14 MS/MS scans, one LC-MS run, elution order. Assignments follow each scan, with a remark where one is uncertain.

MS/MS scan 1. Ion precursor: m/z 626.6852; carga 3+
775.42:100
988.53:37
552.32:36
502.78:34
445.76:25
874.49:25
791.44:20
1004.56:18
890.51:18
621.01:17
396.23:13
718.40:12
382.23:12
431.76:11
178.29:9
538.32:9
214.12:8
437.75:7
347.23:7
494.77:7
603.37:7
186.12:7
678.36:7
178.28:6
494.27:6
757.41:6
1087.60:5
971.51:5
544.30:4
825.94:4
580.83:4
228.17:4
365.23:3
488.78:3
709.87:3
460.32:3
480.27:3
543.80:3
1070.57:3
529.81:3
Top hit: VKHPSEIVNVGDE[+14.0157]ITVK
Assignment confidence: 90%
Monoisotopic mass: 1877.0258 Da
Bonds covered: 11 of 16
Source protein: Small ribosomal subunit protein bS1 (rpsA, P0AG69)
Fragment matches: 775.42 (y7); 988.53 (y9); 552.32 (b10++); 502.78 (b9++); 445.76 (b8++); 874.49 (y8); 791.44 (b7); 1004.56 (b9); 890.51 (b8); 621.01 (precursor-NH3+++); 396.23 (b7++); 718.40 (y6); 214.12 (int. VN); 437.75 (y8++); 347.23 (y3); 494.77 (y9++); 603.37 (y5); 186.12 (int. VN-CO); 678.36 (b6); 494.27 (b9-NH3++); 757.41 (y14++); 1087.60 (y10); 971.51 (y9-NH3); 544.30 (y10++); 825.94 (y15++); 580.83 (b11++); 228.17 (b2); 365.23 (b3); 709.87 (b13++); 460.32 (y4); 543.80 (b10-NH3++); 1070.57 (y10-NH3)

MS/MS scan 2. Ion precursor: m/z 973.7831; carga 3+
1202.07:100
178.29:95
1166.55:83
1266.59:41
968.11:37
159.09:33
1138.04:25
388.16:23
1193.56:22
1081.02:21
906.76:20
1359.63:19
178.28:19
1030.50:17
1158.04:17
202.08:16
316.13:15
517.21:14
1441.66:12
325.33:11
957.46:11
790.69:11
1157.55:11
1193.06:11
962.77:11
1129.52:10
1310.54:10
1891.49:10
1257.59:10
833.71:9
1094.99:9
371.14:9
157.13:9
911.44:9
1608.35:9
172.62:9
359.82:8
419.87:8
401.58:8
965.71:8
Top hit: SNWEAGNTFTC[+57.0215]SVLHEGLHNHHTE[+14.0157]K
Assignment confidence: 20%
Could also be: SNWEAGNTFTC[+57.0215]SVLHE[+14.0157]GLHNHHTEK - 15%; anything else - 65%
The doubt is over which residue is modified.
Fragment matches (best match): 1202.07 (y21++); 1166.55 (y20++); 1266.59 (y22++); 968.11 (precursor-NH3+++); 159.09 (Imm-W); 1138.04 (y19++); 388.16 (b3); 1193.56 (y21-NH3++); 1081.02 (y18++); 906.76 (y23+++); 1359.63 (y23++); 1030.50 (y17++); 1158.04 (y20-NH3++); 202.08 (b2); 316.13 (int. WE); 517.21 (b4); 1157.55 (y20-H2O++); 1193.06 (y21-H2O++); 1129.52 (y19-NH3++); 1257.59 (y22-H2O++); 371.14 (b3-NH3)

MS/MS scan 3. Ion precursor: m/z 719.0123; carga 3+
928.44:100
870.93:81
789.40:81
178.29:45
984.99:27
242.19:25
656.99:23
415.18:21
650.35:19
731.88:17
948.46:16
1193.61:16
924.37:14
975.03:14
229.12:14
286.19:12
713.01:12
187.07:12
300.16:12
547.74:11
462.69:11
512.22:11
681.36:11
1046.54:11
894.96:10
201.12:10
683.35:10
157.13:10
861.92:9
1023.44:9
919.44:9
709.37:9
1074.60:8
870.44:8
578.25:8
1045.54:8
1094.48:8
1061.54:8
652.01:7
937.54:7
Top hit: HDGEAEDVAVALNEQYQPR[+14.0157]
Assignment confidence: 30%
Could also be: HDGEAEDVAVALNE[+14.0157]QYQPR - 10%; anything else - 60%
The doubt is over which residue is modified.
Fragment matches (best match): 948.46 (y7); 924.37 (b9); 286.19 (y2); 713.01 (precursor-H2O+++); 547.74 (b11++); 462.69 (b9++); 512.22 (b10++); 1023.44 (b10); 1094.48 (b11); 1061.54 (y8)

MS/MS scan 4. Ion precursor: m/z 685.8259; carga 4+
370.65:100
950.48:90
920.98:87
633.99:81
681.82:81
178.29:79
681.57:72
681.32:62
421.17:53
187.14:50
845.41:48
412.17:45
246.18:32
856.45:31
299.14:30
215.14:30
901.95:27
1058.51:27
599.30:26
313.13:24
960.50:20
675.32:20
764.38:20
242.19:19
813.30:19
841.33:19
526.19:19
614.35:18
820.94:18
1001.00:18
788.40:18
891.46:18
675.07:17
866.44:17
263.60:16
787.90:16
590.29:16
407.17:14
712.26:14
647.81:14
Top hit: no reliable match

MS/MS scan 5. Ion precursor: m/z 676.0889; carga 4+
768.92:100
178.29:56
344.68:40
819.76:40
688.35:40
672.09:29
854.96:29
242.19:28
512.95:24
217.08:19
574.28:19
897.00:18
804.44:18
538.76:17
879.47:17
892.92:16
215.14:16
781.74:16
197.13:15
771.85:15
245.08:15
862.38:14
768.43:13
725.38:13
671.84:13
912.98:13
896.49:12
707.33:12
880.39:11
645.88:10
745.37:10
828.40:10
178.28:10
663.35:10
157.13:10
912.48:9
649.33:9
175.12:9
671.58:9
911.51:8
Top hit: DENGIWHGEETE[+14.0157]AVLKPEIVHER
Assignment confidence: 10%
Could also be: DENGIWHGEETE[+14.0157]AVLKPELVHER - 10%; DENGIWHGEE[+14.0157]TEAVLKPEIVHER - 10%; DENGIWHGE[+14.0157]ETEAVLKPEIVHER - 10%; anything else - 60%
Fragment matches (best match): 819.76 (y21+++); 672.09 (precursor-NH3++++ M+1); 217.08 (a2); 879.47 (y7); 781.74 (y20+++); 245.08 (b2); 671.84 (precursor-NH3++++); 645.88 (y11++); 175.12 (y1); 671.58 (precursor-H2O++++)

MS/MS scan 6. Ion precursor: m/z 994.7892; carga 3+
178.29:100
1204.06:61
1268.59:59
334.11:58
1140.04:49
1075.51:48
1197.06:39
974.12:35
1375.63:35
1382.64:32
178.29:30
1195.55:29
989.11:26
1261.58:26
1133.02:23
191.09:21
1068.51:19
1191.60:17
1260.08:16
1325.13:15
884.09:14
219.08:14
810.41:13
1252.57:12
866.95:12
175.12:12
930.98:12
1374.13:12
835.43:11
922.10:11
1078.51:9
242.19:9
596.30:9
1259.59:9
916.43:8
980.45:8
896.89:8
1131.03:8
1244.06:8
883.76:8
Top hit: SMDLEQEC[+57.0215]EQLRE[+14.0157]ELNETNSETKR
Assignment confidence: 35%
Could also be: SMDLEQEC[+57.0215]EQLREE[+14.0157]LNETNSETKR - 35%; SMDLEQEC[+57.0215]EQLR[+14.0157]EELNETNSETKR - 20%
The doubt is over which residue is modified.
Source protein: DNA-directed RNA polymerase subunit beta' (rpoC, P0A8T8)
Fragment matches (best match): 1204.06 (y19++); 1268.59 (y20++); 334.11 (b3); 1140.04 (y18++); 1075.51 (y17++); 1382.64 (y22++); 1195.55 (y19-NH3++); 989.11 (precursor-NH3+++); 191.09 (a2); 1191.60 (y10); 1260.08 (y20-NH3++); 1325.13 (y21++); 884.09 (y21+++ M+1); 219.08 (b2); 810.41 (y13++); 866.95 (y14++); 175.12 (y1); 930.98 (y15++); 1374.13 (y22-NH3++); 835.43 (y7); 922.10 (y22+++); 1078.51 (y9); 596.30 (y10++); 1259.59 (y20-H2O++); 1131.03 (y18-H2O++); 883.76 (y21+++)

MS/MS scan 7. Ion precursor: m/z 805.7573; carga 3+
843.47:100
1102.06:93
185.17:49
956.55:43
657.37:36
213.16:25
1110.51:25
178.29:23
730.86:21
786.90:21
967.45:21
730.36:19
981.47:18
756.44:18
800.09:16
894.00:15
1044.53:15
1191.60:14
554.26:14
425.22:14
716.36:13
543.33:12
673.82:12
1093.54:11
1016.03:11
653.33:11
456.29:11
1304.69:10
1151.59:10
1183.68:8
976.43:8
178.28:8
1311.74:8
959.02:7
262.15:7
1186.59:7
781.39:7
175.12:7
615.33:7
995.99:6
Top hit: unassigned

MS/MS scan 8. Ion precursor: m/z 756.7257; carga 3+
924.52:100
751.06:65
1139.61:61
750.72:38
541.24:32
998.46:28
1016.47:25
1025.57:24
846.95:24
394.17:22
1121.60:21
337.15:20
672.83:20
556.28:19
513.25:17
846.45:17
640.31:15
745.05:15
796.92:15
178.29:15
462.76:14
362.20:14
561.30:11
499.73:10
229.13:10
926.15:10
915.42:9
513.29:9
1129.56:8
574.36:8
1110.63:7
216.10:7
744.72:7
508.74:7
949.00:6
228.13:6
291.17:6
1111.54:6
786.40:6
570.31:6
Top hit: EPQGFVADATINTPN[-17.0265]GVLVASGK
Assignment confidence: 35%
Could also be: anything else - 65%
Fragment matches: 924.52 (y10); 751.06 (precursor-NH3+++); 1139.61 (y12); 750.72 (precursor-H2O+++); 541.24 (b5-H2O); 998.46 (b10-H2O); 1016.47 (b10); 1025.57 (y11); 846.95 (y18-NH3++); 394.17 (b4-H2O); 1121.60 (y12-H2O); 337.15 (b3-H2O); 846.45 (y18-H2O++); 640.31 (b6-H2O); 796.92 (y17-H2O++); 462.76 (y10++); 362.20 (y4); 561.30 (y12-H2O++); 915.42 (b9); 513.29 (y11++); 1129.56 (b11); 574.36 (y6); 216.10 (int. NT); 949.00 (y20-NH3++); 228.13 (int. IN); 291.17 (y3); 1111.54 (b11-H2O); 570.31 (y12++)

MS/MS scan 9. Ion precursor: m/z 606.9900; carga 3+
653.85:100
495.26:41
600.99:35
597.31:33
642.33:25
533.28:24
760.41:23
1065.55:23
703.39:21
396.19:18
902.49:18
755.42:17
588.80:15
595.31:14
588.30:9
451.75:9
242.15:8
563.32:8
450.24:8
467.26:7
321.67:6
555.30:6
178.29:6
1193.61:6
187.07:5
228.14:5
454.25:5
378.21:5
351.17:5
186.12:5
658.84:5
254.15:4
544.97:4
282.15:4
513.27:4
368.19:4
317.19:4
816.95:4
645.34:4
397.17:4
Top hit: EGLNVLQYFISTHGAR[+14.0157]
Assignment confidence: 85%
Could also be: anything else - 15%
Monoisotopic mass: 1817.9424 Da
Bonds covered: 12 of 15
Source protein: DNA-directed RNA polymerase subunit beta' (rpoC, P0A8T8)
Fragment matches: 653.85 (y11++); 495.26 (b5-H2O); 600.99 (precursor-H2O+++); 597.31 (y10++); 642.33 (y6); 533.28 (y9++); 760.41 (y13++); 1065.55 (y9); 703.39 (y12++); 396.19 (b4-H2O); 902.49 (y8); 755.42 (y7); 588.80 (y10-NH3++); 588.30 (y10-H2O++); 451.75 (y8++); 242.15 (int. LQ); 321.67 (y6++); 555.30 (y5); 1193.61 (y10); 187.07 (b2); 228.14 (int. LN); 454.25 (y4); 378.21 (y7++); 544.97 (y14+++); 282.15 (b3-H2O); 513.27 (b5); 317.19 (y3); 816.95 (y14++); 645.34 (y11-NH3++); 397.17 (b4-NH3)

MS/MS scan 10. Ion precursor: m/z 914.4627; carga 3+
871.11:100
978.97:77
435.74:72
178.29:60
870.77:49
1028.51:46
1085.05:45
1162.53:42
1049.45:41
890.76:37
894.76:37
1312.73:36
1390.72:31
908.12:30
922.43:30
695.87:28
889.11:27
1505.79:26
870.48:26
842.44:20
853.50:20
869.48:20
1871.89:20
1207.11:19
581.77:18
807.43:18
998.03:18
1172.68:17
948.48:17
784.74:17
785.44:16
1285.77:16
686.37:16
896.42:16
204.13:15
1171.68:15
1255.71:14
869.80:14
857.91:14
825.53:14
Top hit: TDLDKLVIEMETN[-17.0265]GTIDPEEAIRR
Assignment confidence: 35%
Could also be: anything else - 65%
Fragment matches: 978.97 (y17++); 435.74 (y7++); 1028.51 (y18++); 1085.05 (y19++); 922.43 (y16++); 870.48 (y7); 842.44 (y22+++); 1871.89 (b17); 785.44 (b7); 686.37 (b6); 857.91 (y15++)

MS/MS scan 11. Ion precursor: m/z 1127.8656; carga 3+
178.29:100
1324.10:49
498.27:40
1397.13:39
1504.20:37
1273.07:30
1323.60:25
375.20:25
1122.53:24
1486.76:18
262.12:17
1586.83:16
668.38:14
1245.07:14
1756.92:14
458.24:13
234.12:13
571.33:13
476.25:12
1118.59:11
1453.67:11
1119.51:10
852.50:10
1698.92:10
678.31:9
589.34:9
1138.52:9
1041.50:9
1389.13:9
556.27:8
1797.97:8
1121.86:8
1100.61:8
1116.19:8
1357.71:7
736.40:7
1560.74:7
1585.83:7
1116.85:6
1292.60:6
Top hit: NFITLFTGNETSDTWFNAAIAM[+15.9949]NKPW[+31.9898]SEK
Assignment confidence: 30%
Could also be: NFITLFTGNETSDTW[+15.9949]FNAAIAMNKPW[+31.9898]SEK - 5%; anything else - 65%
The doubt is over which residue is modified.
Fragment matches (best match): 1324.10 (y23++ M+1); 1397.13 (y24++); 1504.20 (y26++); 1273.07 (y22++); 1323.60 (y23++); 375.20 (b3); 262.12 (b2); 458.24 (b4-H2O); 234.12 (a2); 571.33 (b5-H2O); 476.25 (b4); 1453.67 (y25++); 678.31 (y5); 589.34 (b5); 1138.52 (y9); 1121.86 (precursor-H2O+++); 736.40 (b6); 1560.74 (y27++)

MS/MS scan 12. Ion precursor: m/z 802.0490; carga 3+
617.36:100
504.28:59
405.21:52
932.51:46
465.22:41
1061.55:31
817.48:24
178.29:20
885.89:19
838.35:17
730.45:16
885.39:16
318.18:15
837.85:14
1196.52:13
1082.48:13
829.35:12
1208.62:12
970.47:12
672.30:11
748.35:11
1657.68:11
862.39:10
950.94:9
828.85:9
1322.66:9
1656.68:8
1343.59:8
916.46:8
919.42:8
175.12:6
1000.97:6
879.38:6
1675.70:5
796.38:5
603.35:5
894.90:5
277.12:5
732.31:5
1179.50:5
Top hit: VAFM[+15.9949]PWNGYNFEDSILVSE[+14.0157]R
Assignment confidence: 80%
Could also be: anything else - 20%
Fragment matches: 617.36 (y5); 504.28 (y4); 405.21 (y3); 932.51 (y8); 465.22 (b4); 1061.55 (y9); 817.48 (y7); 730.45 (y6); 318.18 (b3); 1196.52 (b10); 1082.48 (b9); 1208.62 (y10); 970.47 (y16++); 748.35 (b6); 1657.68 (b14-H2O M+1); 862.39 (b7); 1322.66 (y11); 1656.68 (b14-H2O); 1343.59 (b11); 919.42 (b8); 175.12 (y1); 796.38 (precursor-NH3+++); 277.12 (int. FE); 732.31 (int. PWNGYN); 1179.50 (b10-NH3)

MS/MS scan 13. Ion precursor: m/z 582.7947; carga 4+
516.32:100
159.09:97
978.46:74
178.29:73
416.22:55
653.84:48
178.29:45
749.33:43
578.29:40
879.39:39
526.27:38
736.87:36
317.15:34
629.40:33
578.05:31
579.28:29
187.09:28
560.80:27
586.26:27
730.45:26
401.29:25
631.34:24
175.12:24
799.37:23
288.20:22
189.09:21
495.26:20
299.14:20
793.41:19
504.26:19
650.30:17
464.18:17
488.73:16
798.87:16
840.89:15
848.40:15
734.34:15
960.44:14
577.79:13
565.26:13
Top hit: STQVYGQDVWLPAETLDLIR, carrying an aluminium ion in place of three protons (+23.958 Da) at an undetermined site
Assignment confidence: 90%
Source protein: Isocitrate dehydrogenase [NADP] (icd, P08200)
Fragment matches: 516.32 (y4); 159.09 (Imm-W); 978.46 (b9); 416.22 (b4); 578.29 (precursor-H2O++++); 879.39 (b8); 526.27 (y9++); 317.15 (b3); 629.40 (y5); 579.28 (b5); 730.45 (y6); 401.29 (y3); 175.12 (y1); 288.20 (y2); 189.09 (b2); 299.14 (b3-H2O); 464.18 (int. YGQD); 960.44 (b9-H2O)

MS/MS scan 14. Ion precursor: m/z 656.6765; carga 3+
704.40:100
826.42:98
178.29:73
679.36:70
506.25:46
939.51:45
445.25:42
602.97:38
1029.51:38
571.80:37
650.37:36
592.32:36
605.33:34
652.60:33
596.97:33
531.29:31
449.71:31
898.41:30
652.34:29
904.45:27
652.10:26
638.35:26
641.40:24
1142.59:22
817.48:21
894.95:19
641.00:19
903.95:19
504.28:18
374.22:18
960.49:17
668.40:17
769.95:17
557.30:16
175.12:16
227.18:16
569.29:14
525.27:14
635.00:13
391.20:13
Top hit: E[+14.0157]GINC[+57.0215]NLTLLFSFAQAR
Assignment confidence: 35%
Could also be: anything else - 65%
Fragment matches: 826.42 (y7); 679.36 (y6); 939.51 (y8); 445.25 (y4); 1029.51 (b9); 592.32 (y5); 898.41 (b8-H2O); 1142.59 (b10); 374.22 (y3); 175.12 (y1)

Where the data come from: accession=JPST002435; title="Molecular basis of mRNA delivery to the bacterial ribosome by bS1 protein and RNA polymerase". Species sampled: Escherichia coli. Sample details: fraction: peptide SEC fraction 8. The digesting enzyme was trypsin. Measured on Orbitrap Fusion Lumos (HCD).